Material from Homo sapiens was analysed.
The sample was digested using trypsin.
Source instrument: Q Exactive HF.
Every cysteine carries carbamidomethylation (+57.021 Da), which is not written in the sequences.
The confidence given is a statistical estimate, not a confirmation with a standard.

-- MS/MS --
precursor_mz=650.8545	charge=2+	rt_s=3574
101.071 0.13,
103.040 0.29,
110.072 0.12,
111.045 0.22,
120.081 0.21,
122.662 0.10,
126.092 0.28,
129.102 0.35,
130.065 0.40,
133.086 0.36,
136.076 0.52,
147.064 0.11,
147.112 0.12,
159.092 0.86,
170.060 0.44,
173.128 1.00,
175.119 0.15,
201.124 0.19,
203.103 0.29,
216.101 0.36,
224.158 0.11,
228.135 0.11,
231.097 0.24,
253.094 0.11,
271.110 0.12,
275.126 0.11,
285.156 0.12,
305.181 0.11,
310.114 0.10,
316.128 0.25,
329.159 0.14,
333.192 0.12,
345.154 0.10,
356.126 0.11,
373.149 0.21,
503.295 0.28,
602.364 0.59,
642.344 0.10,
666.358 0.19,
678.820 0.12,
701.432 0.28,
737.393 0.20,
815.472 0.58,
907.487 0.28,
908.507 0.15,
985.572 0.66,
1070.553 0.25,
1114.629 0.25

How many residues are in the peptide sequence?
It contains 11 residues.

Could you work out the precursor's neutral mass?
By the relation M = (m/z − 1.00728) × 2, M is 1299.694 Da.

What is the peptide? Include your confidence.
* WEGLNVVK(+42.01)TGR | very high

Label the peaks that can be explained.
159.092 (immonium W) | 985.572 (y(9)) | 602.364 (y(5)) | 815.472 (y(7)) | 701.432 (y(6)) | 126.092 (immonium K(ac)-NH3) | 503.295 (y(4)) | 316.128 (b(2)) | 1114.629 (y(10)) | 373.149 (b(3)) | 175.119 (y(1)) | 333.192 (y(3)) | 285.156 (internal GLN) | 642.344 (prec-NH3²⁺) | 345.154 (a(3))